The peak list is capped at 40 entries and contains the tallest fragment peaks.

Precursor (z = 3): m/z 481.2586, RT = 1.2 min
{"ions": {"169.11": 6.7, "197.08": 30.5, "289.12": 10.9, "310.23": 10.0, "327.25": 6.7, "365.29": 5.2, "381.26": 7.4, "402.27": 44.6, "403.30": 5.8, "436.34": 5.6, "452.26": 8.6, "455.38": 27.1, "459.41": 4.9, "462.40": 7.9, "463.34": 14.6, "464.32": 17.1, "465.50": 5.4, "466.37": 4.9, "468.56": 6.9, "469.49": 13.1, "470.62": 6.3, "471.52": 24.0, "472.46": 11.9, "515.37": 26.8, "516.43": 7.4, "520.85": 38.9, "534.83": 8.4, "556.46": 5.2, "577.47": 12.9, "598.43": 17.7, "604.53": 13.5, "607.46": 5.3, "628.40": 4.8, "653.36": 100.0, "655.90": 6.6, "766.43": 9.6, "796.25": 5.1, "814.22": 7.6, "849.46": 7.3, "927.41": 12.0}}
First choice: LDYYSATLLLNR
Estimated confidence: firm, 99%
Monoisotopic mass: 1440.7613 Da; Precursor mass error: -5.1 ppm; Intensity explained: 44%; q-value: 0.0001; Observed mass: 1440.754 Da; Order taken from the database: L1-D2, Y3-A6, N11-R12
Ion assignments:
402.27 y3
520.85 b9++
455.38 b8-H2O++
515.37 y4
598.43 y10-H2O++
464.32 b8++
577.47 b10++
927.41 b8
289.12 y2
814.22 b7
516.43 y4 13C
655.90 y11-H2O++
403.30 y3 13C
607.46 y10++
365.29 y6++
796.25 b7-H2O
628.40 y5

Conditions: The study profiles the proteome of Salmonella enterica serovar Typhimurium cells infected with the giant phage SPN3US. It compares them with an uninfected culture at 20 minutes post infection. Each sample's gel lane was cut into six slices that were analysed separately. Digest: trypsin. Source instrument: LTQ Orbitrap Velos. Fragment m/z values are accurate only to about 0.5.